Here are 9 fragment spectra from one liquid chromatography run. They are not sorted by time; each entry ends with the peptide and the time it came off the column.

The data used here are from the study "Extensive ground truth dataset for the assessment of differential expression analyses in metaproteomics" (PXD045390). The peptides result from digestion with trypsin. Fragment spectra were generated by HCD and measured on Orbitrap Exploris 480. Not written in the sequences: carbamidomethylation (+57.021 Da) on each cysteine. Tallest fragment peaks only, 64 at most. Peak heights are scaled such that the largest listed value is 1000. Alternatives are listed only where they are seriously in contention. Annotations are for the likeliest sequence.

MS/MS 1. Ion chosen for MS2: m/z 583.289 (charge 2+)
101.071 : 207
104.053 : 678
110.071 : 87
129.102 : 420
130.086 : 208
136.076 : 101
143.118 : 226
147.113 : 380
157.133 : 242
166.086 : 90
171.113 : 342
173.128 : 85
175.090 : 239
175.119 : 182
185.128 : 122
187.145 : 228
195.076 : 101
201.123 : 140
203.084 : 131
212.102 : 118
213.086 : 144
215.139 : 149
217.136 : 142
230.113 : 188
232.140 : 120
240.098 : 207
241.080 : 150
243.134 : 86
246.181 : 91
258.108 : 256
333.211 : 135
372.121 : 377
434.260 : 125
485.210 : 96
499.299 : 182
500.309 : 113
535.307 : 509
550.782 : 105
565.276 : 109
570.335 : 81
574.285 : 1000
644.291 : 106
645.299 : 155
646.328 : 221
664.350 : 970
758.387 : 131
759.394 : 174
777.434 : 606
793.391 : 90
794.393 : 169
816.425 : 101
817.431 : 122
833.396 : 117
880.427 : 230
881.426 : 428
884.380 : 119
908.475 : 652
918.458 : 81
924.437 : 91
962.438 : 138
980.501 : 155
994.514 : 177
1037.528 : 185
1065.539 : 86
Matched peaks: y1+ +K (147.11); y2+ +V (246.18); y3+ +S (333.21); y4+ +T (434.26); y5+ +T (535.31); y6+ +E (664.35); y7+ +L (777.43); y8+ +M (908.48); b2+ +QE (258.11); y1-H2O+ (129.10); y1-NH3+ (130.09); b2-H2O+ (240.10); b2-NH3+ (241.08); b3-NH3+ (372.12); b4-NH3+ (485.21); a1+ (101.07); a2+ (230.11); prec-H2O++ (574.29); internal LE-CO (215.14); internal LE (243.13); imm M (104.05)
Peptide call: QEMLETTSVK
Match confidence: 0.99
Elution time: 51.9 minutes

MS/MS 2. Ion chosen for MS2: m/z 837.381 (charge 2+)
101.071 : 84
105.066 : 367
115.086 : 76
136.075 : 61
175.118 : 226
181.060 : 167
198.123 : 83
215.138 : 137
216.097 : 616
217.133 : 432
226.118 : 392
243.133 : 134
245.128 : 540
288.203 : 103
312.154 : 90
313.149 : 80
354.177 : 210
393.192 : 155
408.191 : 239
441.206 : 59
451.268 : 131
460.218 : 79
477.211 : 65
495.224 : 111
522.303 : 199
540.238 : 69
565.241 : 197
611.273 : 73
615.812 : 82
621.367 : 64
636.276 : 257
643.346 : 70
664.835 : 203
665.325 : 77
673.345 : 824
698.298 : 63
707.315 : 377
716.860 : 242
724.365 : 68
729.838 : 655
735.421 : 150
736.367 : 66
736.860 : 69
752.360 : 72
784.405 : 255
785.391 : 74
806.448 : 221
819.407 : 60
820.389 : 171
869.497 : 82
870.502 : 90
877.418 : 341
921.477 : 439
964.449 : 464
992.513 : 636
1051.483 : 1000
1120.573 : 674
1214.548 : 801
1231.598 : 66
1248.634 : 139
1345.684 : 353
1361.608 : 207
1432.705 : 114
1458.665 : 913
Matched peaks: y1+ +R (175.12); y3+ +SM (393.19); y5+ +GD (565.24); y6+ +A (636.28); y7+ +A (707.32); y8+ +L (820.39); y9+ +G (877.42); y10+ +S (964.45); y11+ +S (1051.48); y12+ +Y (1214.55); y13+ +F (1361.61); y14+ +P (1458.67); y14++ (729.84); b2+ +SQ (216.10); b3+ +P (313.15); b4+ +F (460.22); internal QP-CO (198.12); internal PF-CO (217.13); internal QP (226.12); internal PF (245.13); internal PFY (408.19); internal PFYS (495.22); imm Q (101.07); imm Y (136.08)
Peptide call: SQPFYSSGLAAGDSMR
Match confidence: 0.99
Looks chimeric with: ELSPQQADANVAYLR [z=2] - b2+ (243.13); y2+ (288.20); y3+ (451.27); y4+ (522.30); y5+ (621.37); y7+ (806.45); y8+ (921.48); y9+ (992.51); y10+ (1120.57); y11+ (1248.63); y12+ (1345.68)
Elution time: 78.7 minutes

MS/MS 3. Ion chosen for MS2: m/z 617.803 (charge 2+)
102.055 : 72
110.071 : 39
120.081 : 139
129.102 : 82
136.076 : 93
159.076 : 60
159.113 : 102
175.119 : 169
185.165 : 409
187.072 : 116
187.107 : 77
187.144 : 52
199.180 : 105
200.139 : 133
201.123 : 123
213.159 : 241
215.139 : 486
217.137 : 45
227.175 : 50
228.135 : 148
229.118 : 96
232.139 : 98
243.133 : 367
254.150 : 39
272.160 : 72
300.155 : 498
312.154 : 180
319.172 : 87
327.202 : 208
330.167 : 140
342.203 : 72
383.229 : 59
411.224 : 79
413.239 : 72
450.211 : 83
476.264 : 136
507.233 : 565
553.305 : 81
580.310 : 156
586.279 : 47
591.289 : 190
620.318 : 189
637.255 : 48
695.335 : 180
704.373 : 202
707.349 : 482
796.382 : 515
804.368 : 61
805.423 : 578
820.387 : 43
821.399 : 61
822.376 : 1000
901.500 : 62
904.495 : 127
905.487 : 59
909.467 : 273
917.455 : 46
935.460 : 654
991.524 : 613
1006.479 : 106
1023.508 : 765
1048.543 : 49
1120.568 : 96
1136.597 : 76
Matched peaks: y1+ +R (175.12); y2+ +G (232.14); y3+ +S (319.17); y4+ +M (450.21); y5+ +G (507.23); y6+ +L (620.32); y7+ +S (707.35); y8+ +D (822.38); y9+ +L (935.46); y10+ +I (1048.54); b2+ +AD (187.07); b3+ +I (300.16); b4+ +L (413.24); y8-H2O+ (804.37); y9-H2O+ (917.46); a2+ (159.08); a3+ (272.16); internal DIL (342.20)
Peptide call: ADILDSLGMSGR
Match confidence: 0.90
Looks chimeric with: LESVTLDMLGR [z=2] - b2+ (243.13); b3+ (330.17); y4+ (476.26); y5+ (591.29); y6+ (704.37); y7+ (805.42); y8+ (904.50); y9+ (991.52); y10+ (1120.57)
Elution time: 101.3 minutes

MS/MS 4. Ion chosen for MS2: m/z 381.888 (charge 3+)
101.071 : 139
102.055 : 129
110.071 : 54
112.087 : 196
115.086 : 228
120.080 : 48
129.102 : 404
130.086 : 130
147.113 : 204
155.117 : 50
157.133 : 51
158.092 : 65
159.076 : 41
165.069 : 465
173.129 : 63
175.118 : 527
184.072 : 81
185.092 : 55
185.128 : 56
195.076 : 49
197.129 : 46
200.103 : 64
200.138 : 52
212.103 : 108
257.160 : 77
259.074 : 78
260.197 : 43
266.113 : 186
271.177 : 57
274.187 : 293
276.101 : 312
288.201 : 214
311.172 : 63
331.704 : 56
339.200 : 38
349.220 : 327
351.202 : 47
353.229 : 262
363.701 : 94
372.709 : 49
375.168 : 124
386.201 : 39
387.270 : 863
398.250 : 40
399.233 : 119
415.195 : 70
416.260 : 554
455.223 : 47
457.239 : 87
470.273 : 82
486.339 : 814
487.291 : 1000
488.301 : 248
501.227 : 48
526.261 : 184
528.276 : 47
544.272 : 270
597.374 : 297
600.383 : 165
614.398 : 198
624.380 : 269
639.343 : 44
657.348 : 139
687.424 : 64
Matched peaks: y1+ +R (175.12); y2+ +L (288.20); y3+ +Q (416.26); y4+ +A (487.29); y5+ +L (600.38); b2+ +AK (200.14); b3+ +G (257.16); b4+ +E (386.20); b5+ +A (457.24); b6+ +S (544.27); b7+ +L (657.35); y1-NH3+ (158.09); y2-NH3+ (271.18); y3-H2O+ (398.25); y3-NH3+ (399.23); y4-NH3+ (470.27); b3-H2O++ (120.08); b4-NH3++ (185.09); b6-H2O+ (526.26); b7-H2O+ (639.34); imm Q (101.07); imm E (102.06); imm R-NH3 (112.09)
Peptide call: AKGEASLAQLR
Match confidence: 0.98
Elution time: 43.3 minutes

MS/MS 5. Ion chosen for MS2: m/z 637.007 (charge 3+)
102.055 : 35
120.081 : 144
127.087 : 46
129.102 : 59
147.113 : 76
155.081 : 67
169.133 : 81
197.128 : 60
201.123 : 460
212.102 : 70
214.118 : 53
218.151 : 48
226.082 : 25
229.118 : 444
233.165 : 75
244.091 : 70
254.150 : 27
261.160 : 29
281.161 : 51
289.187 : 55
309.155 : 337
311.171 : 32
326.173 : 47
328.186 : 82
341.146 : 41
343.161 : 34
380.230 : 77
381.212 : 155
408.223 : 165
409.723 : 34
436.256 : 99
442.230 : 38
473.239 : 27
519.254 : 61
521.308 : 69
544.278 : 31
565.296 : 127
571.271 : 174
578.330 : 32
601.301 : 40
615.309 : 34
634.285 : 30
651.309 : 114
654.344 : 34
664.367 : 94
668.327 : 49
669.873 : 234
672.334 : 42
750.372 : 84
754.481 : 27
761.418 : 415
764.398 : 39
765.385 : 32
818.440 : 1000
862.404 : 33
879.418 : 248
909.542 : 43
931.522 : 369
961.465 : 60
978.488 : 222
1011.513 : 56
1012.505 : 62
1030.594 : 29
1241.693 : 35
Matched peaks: y1+ +K (147.11); y2+ +A (218.15); y3+ +A (289.19); y4+ +F (436.26); y5+ +E (565.30); y6+ +V (664.37); y7+ +P (761.42); y7++ (381.21); y8+ +G (818.44); y8++ (409.72); y9+ +L (931.52); y10+ +V (1030.59); y12+ +PN (1241.69); y13++ +P (669.87); b2+ +DL (229.12); b3+ +V (328.19); b4+ +N (442.23); b5+ +E (571.27); b6+ +P (668.33); b7+ +P (765.39); b8+ +N (879.42); b9+ +V (978.49); y1-H2O+ (129.10); b9-NH3+ (961.47); a2+ (201.12); internal GP-CO (127.09); internal GP (155.08); internal PV-CO (169.13); internal PV (197.13); internal PN (212.10); internal VN (214.12); internal NE-H2O (226.08); internal NE (244.09); internal GPV (254.15); internal PPN (309.16); internal PNV (311.17); internal PVE (326.17); internal NEP (341.15); internal VNE (343.16); internal PPNV (408.22); internal PVEF (473.24); internal PPNVL (521.31); internal PVEFA (544.28); internal PPNVLG (578.33); internal PVEFAA (615.31); imm E (102.06); imm F (120.08)
Peptide call: DLVNEPPNVLGPVEFAAK
Match confidence: 0.99
Elution time: 119.0 minutes

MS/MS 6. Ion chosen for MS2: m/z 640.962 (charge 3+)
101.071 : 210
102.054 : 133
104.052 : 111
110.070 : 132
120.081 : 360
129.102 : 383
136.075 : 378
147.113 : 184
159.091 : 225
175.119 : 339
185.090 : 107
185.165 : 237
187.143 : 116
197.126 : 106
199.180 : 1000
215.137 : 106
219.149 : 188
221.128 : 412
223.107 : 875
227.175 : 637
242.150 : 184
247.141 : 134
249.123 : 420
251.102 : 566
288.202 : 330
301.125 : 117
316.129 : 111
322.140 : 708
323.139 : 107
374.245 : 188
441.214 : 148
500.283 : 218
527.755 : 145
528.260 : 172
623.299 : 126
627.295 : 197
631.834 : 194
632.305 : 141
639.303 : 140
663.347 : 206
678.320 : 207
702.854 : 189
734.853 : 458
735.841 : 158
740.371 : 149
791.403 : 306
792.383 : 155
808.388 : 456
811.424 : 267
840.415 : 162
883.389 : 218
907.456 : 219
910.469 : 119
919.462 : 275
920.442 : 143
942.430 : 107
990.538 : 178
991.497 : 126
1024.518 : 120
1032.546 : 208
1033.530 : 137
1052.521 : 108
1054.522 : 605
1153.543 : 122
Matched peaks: y1+ +R (175.12); y3+ +HE (441.21); y4+ +W (627.30); y5+ +L (740.37); y6+ +A (811.42); y8+ +NV (1024.52); y12++ (734.85); b2+ +SY (251.10); b3+ +A (322.14); y12-CH4SO++ (702.85); a2+ (223.11); internal PAM(ox) (316.13); imm E (102.05); imm M (104.05); imm H (110.07); imm Y (136.08); imm W (159.09)
Peptide call: SYAMPAM(ox)ENVALWHER
Match confidence: 0.98
Elution time: 83.5 minutes

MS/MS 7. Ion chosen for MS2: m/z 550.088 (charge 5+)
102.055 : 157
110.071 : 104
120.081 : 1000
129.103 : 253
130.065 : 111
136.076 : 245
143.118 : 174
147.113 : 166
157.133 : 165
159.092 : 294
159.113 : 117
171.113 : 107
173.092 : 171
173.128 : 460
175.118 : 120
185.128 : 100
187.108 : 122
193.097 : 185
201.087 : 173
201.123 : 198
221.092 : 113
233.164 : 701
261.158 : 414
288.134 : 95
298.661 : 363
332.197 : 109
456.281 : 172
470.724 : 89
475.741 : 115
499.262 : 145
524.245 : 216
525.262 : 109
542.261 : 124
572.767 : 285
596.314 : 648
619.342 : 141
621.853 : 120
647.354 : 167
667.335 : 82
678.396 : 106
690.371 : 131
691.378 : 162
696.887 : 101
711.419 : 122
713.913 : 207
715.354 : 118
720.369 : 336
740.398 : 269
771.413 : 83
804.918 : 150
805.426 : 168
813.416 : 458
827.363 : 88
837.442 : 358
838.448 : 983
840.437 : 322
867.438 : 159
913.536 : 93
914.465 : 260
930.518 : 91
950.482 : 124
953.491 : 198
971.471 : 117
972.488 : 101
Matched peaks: y1+ +K (147.11); y5+ (499.26); y6+ +P (596.31); y6++ (298.66); y8+ +EI (838.45); y12++ (647.35); y13++ +V (696.89); y14++ +S (740.40); y15++ +E (804.92); y16++ +A (840.44); b2+ +TV (201.12); b5+ +DHA (524.25); b7+ +PV (720.37); b8+ +F (867.44); y1-H2O+ (129.10); y7-H2O+ (691.38); b9-H2O+ (950.48); b9-H2O++ (475.74); a2+ (173.13); internal VA-CO (143.12); internal AL-CO (157.13); internal SV-CO (159.11); internal VA (171.11); internal AE-CO (173.09); internal AL (185.13); internal SV (187.11); internal AE (201.09); imm E (102.06); imm H (110.07); imm F (120.08); y15++ M+1 (805.43)
Peptide call: TVDHAPVFTVAESVALRDEIPGGHTK
Match confidence: 0.99
Elution time: 90.5 minutes

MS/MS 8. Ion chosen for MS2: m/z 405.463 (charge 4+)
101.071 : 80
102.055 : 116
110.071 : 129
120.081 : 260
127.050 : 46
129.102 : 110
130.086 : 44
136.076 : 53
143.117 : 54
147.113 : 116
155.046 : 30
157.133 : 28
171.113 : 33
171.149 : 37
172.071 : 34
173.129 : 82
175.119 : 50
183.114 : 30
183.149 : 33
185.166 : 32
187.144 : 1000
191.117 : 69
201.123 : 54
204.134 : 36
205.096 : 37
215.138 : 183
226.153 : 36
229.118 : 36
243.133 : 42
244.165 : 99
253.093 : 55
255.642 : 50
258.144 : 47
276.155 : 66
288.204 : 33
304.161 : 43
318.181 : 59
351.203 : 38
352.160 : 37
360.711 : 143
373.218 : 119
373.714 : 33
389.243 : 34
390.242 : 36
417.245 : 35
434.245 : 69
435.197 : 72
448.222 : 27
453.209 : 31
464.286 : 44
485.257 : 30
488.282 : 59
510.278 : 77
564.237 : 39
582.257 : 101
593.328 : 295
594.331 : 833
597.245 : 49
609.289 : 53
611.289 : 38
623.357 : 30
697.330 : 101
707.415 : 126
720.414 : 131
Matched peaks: y1+ +R (175.12); y3+ +PT (373.22); y4+ +H (510.28); y4++ (255.64); y5+ +L (623.36); y6+ +P (720.41); y6++ (360.71); y7++ +F (434.25); b2+ +HD (253.09); b2++ (127.05); b3+ +V (352.16); b4+ +T (453.21); b5+ +E (582.26); b4-H2O+ (435.20); b5-H2O+ (564.24); internal VAF (318.18); imm E (102.06); imm H (110.07); imm F (120.08)
Peptide call: HDVTEVAFPLHPTR
Match confidence: 0.99
Elution time: 70.1 minutes

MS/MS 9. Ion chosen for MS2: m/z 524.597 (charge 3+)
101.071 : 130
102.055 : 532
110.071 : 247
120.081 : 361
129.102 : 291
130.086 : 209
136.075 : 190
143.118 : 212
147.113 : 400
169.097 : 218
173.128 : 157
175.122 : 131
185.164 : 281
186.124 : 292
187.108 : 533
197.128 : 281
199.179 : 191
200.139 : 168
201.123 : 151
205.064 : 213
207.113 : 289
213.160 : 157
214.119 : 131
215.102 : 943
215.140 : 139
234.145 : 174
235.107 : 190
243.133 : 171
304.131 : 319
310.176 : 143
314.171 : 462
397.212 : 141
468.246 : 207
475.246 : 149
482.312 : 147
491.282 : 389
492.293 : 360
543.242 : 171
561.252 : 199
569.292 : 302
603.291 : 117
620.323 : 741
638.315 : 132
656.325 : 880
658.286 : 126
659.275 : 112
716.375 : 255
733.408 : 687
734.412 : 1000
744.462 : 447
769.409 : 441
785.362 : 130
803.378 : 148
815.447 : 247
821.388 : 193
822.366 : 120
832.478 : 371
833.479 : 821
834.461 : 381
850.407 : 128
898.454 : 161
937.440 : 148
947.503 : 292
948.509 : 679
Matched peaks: y1+ +K (147.11); y2+ +Y (310.18); y3+ +S (397.21); y4+ +A (468.25); y5+ +T (569.29); y6+ +S (656.33); y7+ +L (769.41); y8+ +E (898.45); b5+ (561.25); b7+ +LE (803.38); y1-H2O+ (129.10); y1-NH3+ (130.09); y6-H2O+ (638.32); b5-H2O+ (543.24); b7-H2O+ (785.36); imm Q (101.07); imm E (102.06); imm Y (136.08)
Peptide call: TTQETLELSTASYK
Match confidence: 0.99
Looks chimeric with: VDVLEGSLSK [z=2] - b2+ (215.10); y2+ (234.15); b3+ (314.17); y5+ (491.28); y6+ (620.32); y7+ (733.41); y8+ (832.48); y9+ (947.50)
Elution time: 68.7 minutes